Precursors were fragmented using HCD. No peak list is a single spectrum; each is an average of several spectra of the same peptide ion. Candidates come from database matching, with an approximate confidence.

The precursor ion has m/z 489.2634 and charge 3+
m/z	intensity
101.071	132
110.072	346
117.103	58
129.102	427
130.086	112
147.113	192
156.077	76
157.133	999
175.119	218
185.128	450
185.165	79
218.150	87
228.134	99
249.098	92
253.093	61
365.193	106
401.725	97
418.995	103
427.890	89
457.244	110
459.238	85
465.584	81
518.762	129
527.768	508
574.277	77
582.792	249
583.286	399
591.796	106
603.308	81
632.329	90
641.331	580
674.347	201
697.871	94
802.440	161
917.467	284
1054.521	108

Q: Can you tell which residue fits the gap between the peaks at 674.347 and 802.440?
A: The residue mass of lysine (K) is 128.095, which matches the gap of 128.093.

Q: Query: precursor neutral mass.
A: M = (m/z − 1.00728) × 3 = 1464.768 Da.

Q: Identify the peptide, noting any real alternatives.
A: ALVQHN[Deamidated]KAEQQAK
Confidence: secure, 99%

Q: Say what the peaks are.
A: 101.071 -> imm. Q | 110.072 -> imm. H | 129.102 -> y1-H2O | 130.086 -> y1-NH3 | 147.113 -> y1 | 157.133 -> a2 | 185.128 -> b2 | 218.150 -> y2 | 228.134 -> int(VQ) | 253.093 -> int(HN[Deamidated]) | 365.193 -> int(VQH) | 401.725 -> y7++ | 427.890 -> y11+++ | 457.244 -> y4-NH3 | 459.238 -> y8++ | 465.584 -> y12+++ | 518.762 -> y9-H2O++ | 527.768 -> y9++ | 582.792 -> y10-H2O++ | 583.286 -> y10-NH3++ | 591.796 -> y10++ | 603.308 -> y5 | 632.329 -> y11-H2O++ | 641.331 -> y11++ | 674.347 -> y6 | 697.871 -> y12++ | 802.440 -> y7 | 917.467 -> y8 | 1054.521 -> y9